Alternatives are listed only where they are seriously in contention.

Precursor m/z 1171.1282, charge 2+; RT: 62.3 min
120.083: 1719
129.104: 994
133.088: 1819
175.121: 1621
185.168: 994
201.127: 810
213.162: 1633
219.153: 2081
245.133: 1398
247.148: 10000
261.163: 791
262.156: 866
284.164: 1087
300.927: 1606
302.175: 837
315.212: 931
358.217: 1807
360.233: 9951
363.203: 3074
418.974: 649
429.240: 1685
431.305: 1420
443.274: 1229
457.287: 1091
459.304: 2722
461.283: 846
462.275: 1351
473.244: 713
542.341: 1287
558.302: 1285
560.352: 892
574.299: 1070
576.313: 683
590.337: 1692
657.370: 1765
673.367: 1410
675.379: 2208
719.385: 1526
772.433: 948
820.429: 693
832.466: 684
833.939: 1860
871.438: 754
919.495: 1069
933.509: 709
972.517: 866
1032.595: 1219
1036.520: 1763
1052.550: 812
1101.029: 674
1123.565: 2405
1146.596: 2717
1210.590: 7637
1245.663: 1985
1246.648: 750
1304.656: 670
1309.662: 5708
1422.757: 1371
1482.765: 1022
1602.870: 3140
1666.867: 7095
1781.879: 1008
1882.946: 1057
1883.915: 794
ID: VFIVTDPFIVSSGM[Oxidation]IEQVTSR
Probability: 99%
Other possibilities: none found
Molecular formula: C105H169N25O33S; Bond coverage: 18 of 20; Neutral mass: 2340.242 Da
Marked peaks:
120.083: 1719 imm. F
129.104: 994 none
133.088: 1819 none
175.121: 1621 y1
185.168: 994 internal IV-CO
201.127: 810 internal VT
213.162: 1633 internal IV
219.153: 2081 a2
245.133: 1398 internal PF
247.148: 10000 b2
261.163: 791 internal FI
262.156: 866 y2
284.164: 1087 none
300.927: 1606 none
302.175: 837 none
315.212: 931 none
358.217: 1807 internal PFI
360.233: 9951 b3
363.203: 3074 y3
418.974: 649 none
429.240: 1685 internal IVTD
431.305: 1420 a4
443.274: 1229 none
457.287: 1091 internal PFIV
459.304: 2722 b4
461.283: 846 internal FIVT
462.275: 1351 y4
473.244: 713 internal DPFI
542.341: 1287 b5-H2O
558.302: 1285 none
560.352: 892 b5
574.299: 1070 none
576.313: 683 none
590.337: 1692 y5
657.370: 1765 b6-H2O
673.367: 1410 none
675.379: 2208 b6
719.385: 1526 y6
772.433: 948 b7
820.429: 693 none
832.466: 684 y7
833.939: 1860 y15++
871.438: 754 none
919.495: 1069 b8
933.509: 709 none
972.517: 866 none
1032.595: 1219 b9
1036.520: 1763 y9
1052.550: 812 none
1101.029: 674 none
1123.565: 2405 y10
1146.596: 2717 y11-CH4SO
1210.590: 7637 y11
1245.663: 1985 y12-CH4SO
1246.648: 750 none
1304.656: 670 none
1309.662: 5708 y12
1422.757: 1371 y13
1482.765: 1022 none
1602.870: 3140 y15-CH4SO
1666.867: 7095 y15
1781.879: 1008 none
1882.946: 1057 y17
1883.915: 794 none

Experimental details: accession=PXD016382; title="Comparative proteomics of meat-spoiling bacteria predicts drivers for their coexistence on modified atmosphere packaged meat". Sample details: material: bacterial cells; medium: meat simulation medium; time: exponential growth phase. Digest: trypsin. Fragmentation by HCD; spectra measured on Q Exactive HF-X.